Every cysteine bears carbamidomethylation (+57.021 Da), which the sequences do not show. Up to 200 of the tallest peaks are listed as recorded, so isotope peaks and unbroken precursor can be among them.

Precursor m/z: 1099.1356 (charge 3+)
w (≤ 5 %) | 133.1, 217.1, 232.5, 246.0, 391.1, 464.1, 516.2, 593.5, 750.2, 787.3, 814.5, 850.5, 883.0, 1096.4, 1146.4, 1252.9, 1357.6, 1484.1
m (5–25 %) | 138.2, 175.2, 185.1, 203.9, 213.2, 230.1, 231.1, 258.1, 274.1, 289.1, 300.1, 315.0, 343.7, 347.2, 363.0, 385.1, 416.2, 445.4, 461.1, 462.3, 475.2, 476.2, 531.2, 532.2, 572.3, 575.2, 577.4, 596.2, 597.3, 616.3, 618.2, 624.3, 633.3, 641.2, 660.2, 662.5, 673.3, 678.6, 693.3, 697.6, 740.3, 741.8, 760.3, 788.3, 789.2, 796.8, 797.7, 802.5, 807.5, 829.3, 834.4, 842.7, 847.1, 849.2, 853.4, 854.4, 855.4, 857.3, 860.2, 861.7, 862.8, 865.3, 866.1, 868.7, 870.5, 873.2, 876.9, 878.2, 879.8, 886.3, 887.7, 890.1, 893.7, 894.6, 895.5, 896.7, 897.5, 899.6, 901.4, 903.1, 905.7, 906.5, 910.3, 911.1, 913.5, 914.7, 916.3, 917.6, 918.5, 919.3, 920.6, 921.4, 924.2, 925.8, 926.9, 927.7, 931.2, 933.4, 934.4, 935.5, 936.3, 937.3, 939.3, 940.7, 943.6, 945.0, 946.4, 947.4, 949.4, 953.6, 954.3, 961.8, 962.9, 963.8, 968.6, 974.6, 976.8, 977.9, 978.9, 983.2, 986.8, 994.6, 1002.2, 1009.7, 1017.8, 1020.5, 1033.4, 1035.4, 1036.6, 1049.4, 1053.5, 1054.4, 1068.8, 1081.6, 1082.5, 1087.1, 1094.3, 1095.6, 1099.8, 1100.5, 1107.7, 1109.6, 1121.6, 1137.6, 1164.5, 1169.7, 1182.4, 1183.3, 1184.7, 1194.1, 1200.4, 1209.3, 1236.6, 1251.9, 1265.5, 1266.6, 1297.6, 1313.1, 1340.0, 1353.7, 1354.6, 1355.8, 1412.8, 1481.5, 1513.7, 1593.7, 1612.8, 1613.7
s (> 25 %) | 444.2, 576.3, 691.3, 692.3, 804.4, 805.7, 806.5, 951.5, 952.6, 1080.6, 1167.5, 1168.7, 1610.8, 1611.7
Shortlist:
1. LVSDCTEFTETECLPCGESEFLDTWNR (high)
PTMs: only the fixed ones | Chemical formula: C139H207N35O52S3 | Theoretical neutral mass: 3294.3791 Da | Mass error: +1.8 ppm | Share of listed intensity explained: 28% | Cleavages seen: 16 of 26 | Protein: Tumor necrosis factor receptor superfamily member 5 (CD40, P25942) | Location: 47-73 | Measured neutral mass: 3294.385 Da
Identified fragments:
y13++ or b7: 805.7
y4: 576.3
y9: 1167.5
b8: 952.6
y13: 1610.8
y5: 691.3
y6: 804.4
y13 M+1: 1611.7
y9 M+1: 1168.7
y7: 951.5
y8: 1080.6
y11: 1353.7
y4 M+1: 577.4
y3: 475.2
b9: 1053.5
b8-H2O or y7-NH3: 934.4
b10: 1182.4
b2: 213.2
b3: 300.1
b8 M+1: 953.6
y12: 1513.7
y2 or y4++: 289.1
y5-H2O: 673.3
b11-H2O: 1265.5
y8 M+1: 1081.6
y1: 175.2
b11-H2O M+1: 1266.6

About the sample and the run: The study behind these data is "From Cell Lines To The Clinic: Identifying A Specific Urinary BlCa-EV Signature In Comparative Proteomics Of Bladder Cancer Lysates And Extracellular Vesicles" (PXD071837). The sample material stems from Homo sapiens. Proteolysis: trypsin. Setup: Orbitrap Eclipse, HCD. The fragment scans are low resolution (about ±0.5 m/z).